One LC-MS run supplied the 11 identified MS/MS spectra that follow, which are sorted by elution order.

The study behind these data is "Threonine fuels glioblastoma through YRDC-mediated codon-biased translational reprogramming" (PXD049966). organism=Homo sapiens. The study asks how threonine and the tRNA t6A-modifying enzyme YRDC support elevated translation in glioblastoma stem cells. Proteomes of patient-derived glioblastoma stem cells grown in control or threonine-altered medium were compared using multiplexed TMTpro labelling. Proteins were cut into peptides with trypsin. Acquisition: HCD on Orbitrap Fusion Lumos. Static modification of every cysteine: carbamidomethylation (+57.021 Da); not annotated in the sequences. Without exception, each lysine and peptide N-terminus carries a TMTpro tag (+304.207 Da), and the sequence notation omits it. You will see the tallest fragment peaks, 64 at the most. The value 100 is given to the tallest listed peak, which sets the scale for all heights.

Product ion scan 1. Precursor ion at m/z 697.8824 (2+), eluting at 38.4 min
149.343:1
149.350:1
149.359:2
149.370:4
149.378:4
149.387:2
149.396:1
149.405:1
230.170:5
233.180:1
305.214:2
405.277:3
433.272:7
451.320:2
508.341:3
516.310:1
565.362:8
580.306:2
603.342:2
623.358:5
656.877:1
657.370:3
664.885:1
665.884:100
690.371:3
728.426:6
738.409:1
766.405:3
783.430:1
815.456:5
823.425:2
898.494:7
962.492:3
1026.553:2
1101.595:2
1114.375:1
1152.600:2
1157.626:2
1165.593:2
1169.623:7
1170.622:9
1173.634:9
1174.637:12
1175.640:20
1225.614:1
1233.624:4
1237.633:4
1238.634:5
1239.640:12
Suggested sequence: QM[Oxidation]SYGGK [90%]
Share of listed intensity explained: 55% | Protein match: RNA-binding protein 7 (RBM7, Q9Y580) | Observed mass: 1393.750 Da
Annotation: 451.320 y1 +K | 508.341 y2 +G | 565.362 y3 +G | 728.426 y4 +Y | 815.456 y5 +S | 962.492 y6 +M[Oxidation] | 433.272 b1 +Q | 580.306 b2 +M[Oxidation] | 898.494 y6-CH4SO | 516.310 b2-CH4SO | 603.342 b3-CH4SO | 766.405 b4-CH4SO | 823.425 b5-CH4SO | 405.277 a1 | 665.884 p-CH4SO++ | 305.214 tag ion

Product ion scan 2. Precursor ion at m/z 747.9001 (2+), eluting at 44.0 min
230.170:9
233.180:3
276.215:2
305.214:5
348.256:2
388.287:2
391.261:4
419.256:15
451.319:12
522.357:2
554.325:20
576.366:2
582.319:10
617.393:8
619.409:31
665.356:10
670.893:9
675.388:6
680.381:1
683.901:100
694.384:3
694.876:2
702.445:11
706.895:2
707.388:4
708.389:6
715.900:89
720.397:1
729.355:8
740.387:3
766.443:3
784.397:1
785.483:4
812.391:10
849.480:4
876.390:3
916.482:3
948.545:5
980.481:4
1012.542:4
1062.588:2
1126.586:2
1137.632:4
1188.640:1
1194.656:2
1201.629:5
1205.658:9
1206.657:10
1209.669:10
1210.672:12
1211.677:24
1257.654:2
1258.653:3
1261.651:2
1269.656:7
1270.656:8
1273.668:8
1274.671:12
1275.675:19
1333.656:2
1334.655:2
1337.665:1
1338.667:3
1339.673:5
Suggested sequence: NYM[Oxidation]M[Oxidation]PAK [99%]
Share of listed intensity explained: 42% | Protein match: Leucine--tRNA ligase, cytoplasmic (LARS1, Q9P2J5) | Observed mass: 1493.786 Da
Annotation: 451.319 y1 +K | 522.357 y2 +A | 619.409 y3 +P | 766.443 y4 +M[Oxidation] | 419.256 b1 +N | 582.319 b2 +Y | 729.355 b3 +M[Oxidation] | 876.390 b4 +M[Oxidation] | 702.445 y4-CH4SO | 849.480 y5-CH4SO | 1012.542 y6-CH4SO | 665.356 b3-CH4SO | 812.391 b4-CH4SO | 980.481 b6-CH4SO | 391.261 a1 | 554.325 a2 | 715.900 p-CH4SO++ | 305.214 tag ion

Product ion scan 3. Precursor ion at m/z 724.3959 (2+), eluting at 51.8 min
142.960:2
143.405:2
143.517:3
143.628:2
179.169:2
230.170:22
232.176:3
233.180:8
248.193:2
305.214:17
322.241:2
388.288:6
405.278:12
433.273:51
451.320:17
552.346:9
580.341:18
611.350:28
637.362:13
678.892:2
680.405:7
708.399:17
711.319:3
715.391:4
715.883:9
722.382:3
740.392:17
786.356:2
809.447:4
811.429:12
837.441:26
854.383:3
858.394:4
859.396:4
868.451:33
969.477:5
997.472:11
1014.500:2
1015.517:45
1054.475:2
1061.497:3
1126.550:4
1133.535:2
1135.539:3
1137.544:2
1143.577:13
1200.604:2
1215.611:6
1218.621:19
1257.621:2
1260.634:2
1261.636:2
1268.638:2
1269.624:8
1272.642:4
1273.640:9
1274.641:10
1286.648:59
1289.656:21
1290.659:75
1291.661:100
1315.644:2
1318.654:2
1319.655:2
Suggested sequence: QFGAECK [99%]
Share of listed intensity explained: 45% | Protein match: Pleiotrophin (PTN, P21246) | Observed mass: 1446.777 Da
Annotation: 451.320 y1 +K | 611.350 y2 +C | 740.392 y3 +E | 811.429 y4 +A | 868.451 y5 +G | 1015.517 y6 +F | 433.273 b1 +Q | 580.341 b2 +F | 637.362 b3 +G | 708.399 b4 +A | 837.441 b5 +E | 997.472 b6 +C | 722.382 y3-H2O | 405.278 a1 | 552.346 a2 | 680.405 a4 | 809.447 a5 | 969.477 a6 | 715.391 p-H2O++ | 715.883 p-NH3++ | 305.214 tag ion

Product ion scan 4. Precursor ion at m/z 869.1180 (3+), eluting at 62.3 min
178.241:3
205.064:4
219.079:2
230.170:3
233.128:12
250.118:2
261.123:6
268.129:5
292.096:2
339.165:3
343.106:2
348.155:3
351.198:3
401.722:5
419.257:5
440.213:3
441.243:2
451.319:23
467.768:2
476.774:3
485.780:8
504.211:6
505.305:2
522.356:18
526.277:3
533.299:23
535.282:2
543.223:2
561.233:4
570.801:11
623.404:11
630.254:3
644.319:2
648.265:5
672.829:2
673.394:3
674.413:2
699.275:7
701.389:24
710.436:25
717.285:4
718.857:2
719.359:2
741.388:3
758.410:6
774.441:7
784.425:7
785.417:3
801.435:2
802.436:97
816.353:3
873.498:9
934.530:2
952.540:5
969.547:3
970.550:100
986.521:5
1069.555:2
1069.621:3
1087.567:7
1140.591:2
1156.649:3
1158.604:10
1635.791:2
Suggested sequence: NNPATPSTAM[Oxidation]GSSVPYSTAK [99%]
Share of listed intensity explained: 81% | Protein match: Nuclear pore complex protein Nup214 (NUP214, P35658) | Observed mass: 2604.332 Da
Annotation: 451.319 y1 +K | 522.356 y2 +A | 623.404 y3 +T | 710.436 y4 +S | 873.498 y5 +Y | 970.550 y6 +P | 485.780 y6++ | 1069.621 y7 +V | 1156.649 y8 +S | 419.257 b1 +N | 533.299 b2 +N | 701.389 b4 +PA | 802.436 b5 +T | 986.521 b7 +PS | 1087.567 b8 +T | 1158.604 b9 +A | 1635.791 b14 | 952.540 y6-H2O | 476.774 y6-H2O++ | 784.425 b5-H2O | 785.417 b5-NH3 | 1069.555 b8-H2O | 1140.591 b9-H2O | 505.305 a2 | 673.394 a4 | 774.441 a5 | 205.064 M[Oxidation]G internal | 219.079 AM[Oxidation] internal | 233.128 PY-CO internal | 261.123 PY internal | 292.096 M[Oxidation]GS internal | 348.155 PYS internal | 504.211 PSTAM[Oxidation] internal | 561.233 PSTAM[Oxidation]G internal

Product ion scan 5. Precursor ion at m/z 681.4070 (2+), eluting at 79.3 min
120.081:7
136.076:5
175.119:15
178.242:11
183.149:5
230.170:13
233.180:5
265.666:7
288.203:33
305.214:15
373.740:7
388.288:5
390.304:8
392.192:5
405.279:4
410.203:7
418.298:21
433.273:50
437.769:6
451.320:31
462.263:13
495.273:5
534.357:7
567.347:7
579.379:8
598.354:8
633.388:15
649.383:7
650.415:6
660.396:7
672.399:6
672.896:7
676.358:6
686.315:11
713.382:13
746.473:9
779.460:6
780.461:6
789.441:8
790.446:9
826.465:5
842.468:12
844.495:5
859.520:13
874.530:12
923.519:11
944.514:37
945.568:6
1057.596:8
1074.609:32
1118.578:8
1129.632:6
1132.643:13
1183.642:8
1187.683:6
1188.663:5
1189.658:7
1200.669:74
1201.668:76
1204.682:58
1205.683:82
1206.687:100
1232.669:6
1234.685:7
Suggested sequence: ISQLQAELR [99%]
Share of listed intensity explained: 22% | Protein match: Galactosylgalactosylxylosylprotein 3-beta-glucuronosyltransferase 3 (B3GAT3, O94766) | Observed mass: 1360.799 Da
Annotation: 175.119 y1 +R | 288.203 y2 +L | 944.514 y8 | 418.298 b1 +I | 633.388 b3 +SQ | 746.473 b4 +L | 874.530 b5 +Q | 945.568 b6 +A | 1074.609 b7 +E | 1187.683 b8 +L | 390.304 a1 | 672.399 p-H2O++ | 672.896 p-NH3++ | 305.214 tag ion

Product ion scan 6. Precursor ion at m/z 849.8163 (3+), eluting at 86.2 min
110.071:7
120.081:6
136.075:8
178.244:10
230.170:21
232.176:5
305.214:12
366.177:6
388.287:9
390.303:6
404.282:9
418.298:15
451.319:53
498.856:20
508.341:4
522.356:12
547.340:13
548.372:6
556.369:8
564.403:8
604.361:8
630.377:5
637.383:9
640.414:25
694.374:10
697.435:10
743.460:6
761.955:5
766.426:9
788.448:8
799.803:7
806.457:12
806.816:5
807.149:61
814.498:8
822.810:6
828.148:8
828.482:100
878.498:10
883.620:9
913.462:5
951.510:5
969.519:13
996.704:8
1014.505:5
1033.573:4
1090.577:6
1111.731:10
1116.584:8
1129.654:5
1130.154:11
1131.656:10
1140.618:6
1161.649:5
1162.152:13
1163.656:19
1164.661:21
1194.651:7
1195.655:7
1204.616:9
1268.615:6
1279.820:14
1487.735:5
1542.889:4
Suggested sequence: LEM[Oxidation]IAM[Oxidation]ENPADLKK [99%]
Share of listed intensity explained: 49% | Protein match: Ubiquitin-protein ligase E3A (UBE3A, Q05086) | Observed mass: 2546.427 Da
Annotation: 451.319 y1 +K | 883.620 y2 +K | 996.704 y3 +L | 498.856 y3++ | 1111.731 y4 +D | 556.369 y4++ | 1279.820 y6 +PA | 640.414 y6++ | 697.435 y7++ +N | 761.955 y8++ +E | 418.298 b1 +L | 547.340 b2 +E | 694.374 b3 +M[Oxidation] | 878.498 b5 +IA | 1268.615 b8 +M[Oxidation]EN | 630.377 b3-CH4SO | 743.460 b4-CH4SO | 814.498 b5-CH4SO | 1090.577 b7-CH4SO | 1204.616 b8-CH4SO | 1487.735 b11-CH4SO | 390.303 a1 | 828.482 p-CH4SO+++ | 305.214 tag ion

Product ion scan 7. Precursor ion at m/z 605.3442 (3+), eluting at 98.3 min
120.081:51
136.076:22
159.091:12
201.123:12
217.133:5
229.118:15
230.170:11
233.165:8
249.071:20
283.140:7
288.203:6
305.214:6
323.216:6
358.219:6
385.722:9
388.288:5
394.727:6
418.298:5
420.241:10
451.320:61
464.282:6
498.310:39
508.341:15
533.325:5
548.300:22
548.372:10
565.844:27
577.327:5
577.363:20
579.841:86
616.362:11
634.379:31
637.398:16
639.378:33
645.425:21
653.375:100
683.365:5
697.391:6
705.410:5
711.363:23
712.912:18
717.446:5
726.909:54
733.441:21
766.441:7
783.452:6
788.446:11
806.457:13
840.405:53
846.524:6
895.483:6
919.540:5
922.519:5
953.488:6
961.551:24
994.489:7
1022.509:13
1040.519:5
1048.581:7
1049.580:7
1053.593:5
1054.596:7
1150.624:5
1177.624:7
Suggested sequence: LGETTLEEWK [90%]
Share of listed intensity explained: 16% | Protein match: TRPM8 channel-associated factor 1 (TCAF1, Q9Y4C2) | Observed mass: 1813.011 Da
Annotation: 451.320 y1 +K | 637.398 y2 +W | 766.441 y3 +E | 895.483 y4 +E | 418.298 b1 +L | 705.410 b4 +GET | 806.457 b5 +T | 919.540 b6 +L | 1048.581 b7 +E | 1177.624 b8 +E | 788.446 b5-H2O | 159.091 immonium W | 305.214 tag ion | 1049.580 b7 13C

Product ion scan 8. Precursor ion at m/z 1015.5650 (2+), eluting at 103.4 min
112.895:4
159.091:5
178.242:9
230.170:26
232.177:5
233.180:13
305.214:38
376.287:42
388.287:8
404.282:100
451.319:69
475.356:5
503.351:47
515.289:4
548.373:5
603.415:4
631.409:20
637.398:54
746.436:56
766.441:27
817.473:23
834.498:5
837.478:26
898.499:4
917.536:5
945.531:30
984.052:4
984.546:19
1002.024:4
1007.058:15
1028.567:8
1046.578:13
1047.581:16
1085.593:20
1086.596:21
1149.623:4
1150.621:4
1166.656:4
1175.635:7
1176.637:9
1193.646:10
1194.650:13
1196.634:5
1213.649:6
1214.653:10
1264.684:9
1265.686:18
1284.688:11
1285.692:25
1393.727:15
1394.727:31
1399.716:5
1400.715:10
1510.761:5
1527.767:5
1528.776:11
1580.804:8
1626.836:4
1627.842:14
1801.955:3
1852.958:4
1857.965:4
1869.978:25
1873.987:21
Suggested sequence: VVQDAQTFAEWK [99%]
Share of listed intensity explained: 73% | Protein match: Alpha-N-acetylgalactosaminidase (NAGA, P17050) | Observed mass: 2029.115 Da
Annotation: 451.319 y1 +K | 637.398 y2 +W | 766.441 y3 +E | 837.478 y4 +A | 984.546 y5 +F | 1085.593 y6 +T | 1213.649 y7 +Q | 1284.688 y8 +A | 1399.716 y9 +D | 1527.767 y10 +Q | 1626.836 y11 +V | 404.282 b1 +V | 503.351 b2 +V | 631.409 b3 +Q | 746.436 b4 +D | 817.473 b5 +A | 945.531 b6 +Q | 1046.578 b7 +T | 1193.646 b8 +F | 1264.684 b9 +A | 1393.727 b10 +E | 1196.634 y7-NH3 | 1510.761 y10-NH3 | 1028.567 b7-H2O | 1175.635 b8-H2O | 376.287 a1 | 475.356 a2 | 603.415 a3 | 917.536 a6 | 1007.058 p-NH3++ | 159.091 immonium W | 305.214 tag ion | 1047.581 b7 13C | 1086.596 y6 13C | 1176.637 b8-H2O 13C | 1194.650 b8 13C

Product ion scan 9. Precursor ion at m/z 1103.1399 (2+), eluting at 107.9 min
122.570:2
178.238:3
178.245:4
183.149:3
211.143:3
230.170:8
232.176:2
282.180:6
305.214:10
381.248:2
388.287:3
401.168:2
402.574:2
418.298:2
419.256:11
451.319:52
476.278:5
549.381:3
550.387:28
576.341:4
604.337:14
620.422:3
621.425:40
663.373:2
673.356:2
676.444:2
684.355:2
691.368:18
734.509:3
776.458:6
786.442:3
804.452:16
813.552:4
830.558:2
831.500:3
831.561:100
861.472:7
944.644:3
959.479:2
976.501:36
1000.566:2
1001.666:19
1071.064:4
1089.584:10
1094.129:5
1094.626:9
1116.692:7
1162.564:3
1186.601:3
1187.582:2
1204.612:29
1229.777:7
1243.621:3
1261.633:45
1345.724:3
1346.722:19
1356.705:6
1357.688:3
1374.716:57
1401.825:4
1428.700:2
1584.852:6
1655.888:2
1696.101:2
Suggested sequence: NGQSLGDLDGIPIAVK [99%]
Share of listed intensity explained: 91% | Protein match: Glutamyl-tRNA(Gln) amidotransferase subunit A, mitochondrial (QRSL1, Q9H0R6) | Observed mass: 2204.265 Da
Annotation: 451.319 y1 +K | 550.387 y2 +V | 621.425 y3 +A | 734.509 y4 +I | 831.561 y5 +P | 944.644 y6 +I | 1001.666 y7 +G | 1116.692 y8 +D | 1229.777 y9 +L | 1401.825 y11 +GD | 419.256 b1 +N | 476.278 b2 +G | 604.337 b3 +Q | 691.368 b4 +S | 804.452 b5 +L | 861.472 b6 +G | 976.501 b7 +D | 1089.584 b8 +L | 1204.612 b9 +D | 1261.633 b10 +G | 1374.716 b11 +I | 1584.852 b13 +PI | 1655.888 b14 +A | 673.356 b4-H2O | 786.442 b5-H2O | 959.479 b7-NH3 | 1186.601 b9-H2O | 1187.582 b9-NH3 | 1243.621 b10-H2O | 1356.705 b11-H2O | 1357.688 b11-NH3 | 576.341 a3 | 663.373 a4 | 776.458 a5 | 1346.722 a11 | 1094.129 p-H2O++ | 1094.626 p-NH3++ | 183.149 IP-CO internal | 211.143 IP internal | 282.180 PIA internal | 381.248 GIPI internal | 401.168 GDLD internal | 305.214 tag ion

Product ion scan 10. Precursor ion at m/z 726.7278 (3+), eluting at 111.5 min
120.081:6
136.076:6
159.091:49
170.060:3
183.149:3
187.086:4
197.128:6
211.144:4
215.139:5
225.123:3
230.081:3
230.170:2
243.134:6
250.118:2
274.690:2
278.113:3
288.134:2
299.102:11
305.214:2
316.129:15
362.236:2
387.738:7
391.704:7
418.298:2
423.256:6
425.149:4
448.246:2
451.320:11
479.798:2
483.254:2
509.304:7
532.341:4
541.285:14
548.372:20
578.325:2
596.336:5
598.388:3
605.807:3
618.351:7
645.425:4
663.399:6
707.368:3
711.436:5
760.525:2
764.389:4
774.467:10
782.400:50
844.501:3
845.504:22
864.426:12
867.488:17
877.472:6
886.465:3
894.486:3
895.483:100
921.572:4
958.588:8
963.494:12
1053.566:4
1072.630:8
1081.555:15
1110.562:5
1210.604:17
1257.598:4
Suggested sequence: TLDDDVFM[Oxidation]PLYPK [98%]
Share of listed intensity explained: 16% | Protein match: PAX3- and PAX7-binding protein 1 (PAXBP1, Q9Y5B6) | Observed mass: 2177.162 Da
Annotation: 451.320 y1 +K | 548.372 y2 +P | 274.690 y2++ | 711.436 y3 +Y | 921.572 y5 +PL | 864.426 b5 | 963.494 b6 +V | 1110.562 b7 +F | 1257.598 b8 +M[Oxidation] | 764.389 y10-NH3++ | 120.081 immonium F | 136.076 immonium Y | 305.214 tag ion

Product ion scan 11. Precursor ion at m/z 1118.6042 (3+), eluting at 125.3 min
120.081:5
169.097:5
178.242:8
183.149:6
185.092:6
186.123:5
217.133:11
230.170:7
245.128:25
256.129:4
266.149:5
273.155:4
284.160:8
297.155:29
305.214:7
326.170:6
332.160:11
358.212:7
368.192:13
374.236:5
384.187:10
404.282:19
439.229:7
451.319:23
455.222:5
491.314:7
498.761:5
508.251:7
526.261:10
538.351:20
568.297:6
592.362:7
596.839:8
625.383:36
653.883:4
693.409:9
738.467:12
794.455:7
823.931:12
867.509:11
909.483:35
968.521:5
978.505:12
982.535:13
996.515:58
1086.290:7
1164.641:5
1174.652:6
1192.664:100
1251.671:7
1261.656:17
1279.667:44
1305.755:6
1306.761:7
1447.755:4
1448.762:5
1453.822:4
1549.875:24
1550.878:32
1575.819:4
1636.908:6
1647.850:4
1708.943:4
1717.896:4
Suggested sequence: VSTTTDSPVSPAQAASPFIPLDELSSK [99%]
Share of listed intensity explained: 89% | Protein match: PPP2R1A-PPP2R2A-interacting phosphatase regulator 1 (PABIR1, Q96E09) | Observed mass: 3352.791 Da
Annotation: 451.319 y1 +K | 538.351 y2 +S | 625.383 y3 +S | 738.467 y4 +L | 867.509 y5 +E | 982.535 y6 +D | 1192.664 y8 +PL | 596.839 y8++ | 1305.755 y9 +I | 1549.875 y11 +PF | 1636.908 y12 +S | 404.282 b1 +V | 491.314 b2 +S | 592.362 b3 +T | 693.409 b4 +T | 794.455 b5 +T | 909.483 b6 +D | 996.515 b7 +S | 1279.667 b10 +PVS | 1447.755 b12 +PA | 1575.819 b13 +Q | 1717.896 b15 +AA | 1174.652 y8-H2O | 978.505 b7-H2O | 1261.656 b10-H2O | 968.521 a7 | 1251.671 a10 | 169.097 PA internal | 185.092 SP internal | 217.133 PF-CO internal | 245.128 PF internal | 256.129 SPA internal | 266.149 SPV-H2O internal | 284.160 SPV internal | 297.155 PAQ internal | 326.170 PLD internal | 332.160 SPF internal | 358.212 PFI internal | 368.192 PAQA internal | 384.187 SPAQ internal | 439.229 PAQAA internal | 526.261 PAQAAS internal | 568.297 PLDEL internal | 120.081 immonium F | 305.214 tag ion | 1306.761 y9 13C | 1448.762 b12 13C | 1550.878 y11 13C